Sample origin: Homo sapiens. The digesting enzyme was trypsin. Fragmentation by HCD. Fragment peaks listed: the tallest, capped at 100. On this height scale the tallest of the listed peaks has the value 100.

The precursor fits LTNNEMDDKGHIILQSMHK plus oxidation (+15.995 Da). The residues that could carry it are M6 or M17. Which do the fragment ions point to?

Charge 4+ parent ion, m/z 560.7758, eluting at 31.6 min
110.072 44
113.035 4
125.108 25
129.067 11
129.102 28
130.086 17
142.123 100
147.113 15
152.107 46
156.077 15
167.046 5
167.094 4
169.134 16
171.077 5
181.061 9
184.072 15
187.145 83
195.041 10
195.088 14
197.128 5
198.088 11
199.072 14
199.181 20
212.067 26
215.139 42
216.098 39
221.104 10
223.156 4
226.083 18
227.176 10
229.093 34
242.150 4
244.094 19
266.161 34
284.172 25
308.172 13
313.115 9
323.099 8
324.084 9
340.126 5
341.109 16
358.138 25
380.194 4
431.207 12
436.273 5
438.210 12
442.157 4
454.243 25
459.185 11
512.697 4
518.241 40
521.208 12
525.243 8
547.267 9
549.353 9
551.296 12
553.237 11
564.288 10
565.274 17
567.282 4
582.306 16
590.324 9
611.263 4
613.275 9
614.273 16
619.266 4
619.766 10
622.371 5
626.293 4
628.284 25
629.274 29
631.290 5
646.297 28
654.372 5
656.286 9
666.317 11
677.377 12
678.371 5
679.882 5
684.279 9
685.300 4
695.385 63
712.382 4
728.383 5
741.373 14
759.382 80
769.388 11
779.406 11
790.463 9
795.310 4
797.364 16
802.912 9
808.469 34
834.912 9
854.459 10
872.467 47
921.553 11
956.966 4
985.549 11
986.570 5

M17 is the modified position, so the peptide reads LTNNEMDDKGHIILQSM[+15.9949]HK. Placement on M17 fits y4 at 518.241, y6 at 759.382 and y7 at 872.467; placement on M6 does not.

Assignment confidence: confident
Annotation:
m/z 147.113: y1
m/z 284.172: y2
m/z 431.207: y3
m/z 518.241: y4
m/z 646.297: y5
m/z 759.382: y6
m/z 380.194: y6^2
m/z 872.467: y7
m/z 985.549: y8
m/z 590.324: y10^2
m/z 654.372: y11^2
m/z 769.388: y13^2
m/z 834.912: y14^2
m/z 215.139: b2
m/z 129.102: y1-18
m/z 130.086: y1-17
m/z 266.161: y2-18
m/z 454.243: y4-64
m/z 629.274: y5-17
m/z 695.385: y6-64
m/z 741.373: y6-18
m/z 808.469: y7-64
m/z 854.459: y7-18
m/z 921.553: y8-64
m/z 622.371: y11-64^2
m/z 802.912: y14-64^2
m/z 197.128: b2-18
m/z 685.300: b6-18
m/z 619.266: b11-18^2
m/z 619.766: b11-17^2
m/z 187.145: a2
m/z 308.172: int. GHI
m/z 340.126: int. NNE-18
m/z 358.138: int. NNE
m/z 438.210: int. DKGH
m/z 459.185: int. TNNE
m/z 110.072: Imm-H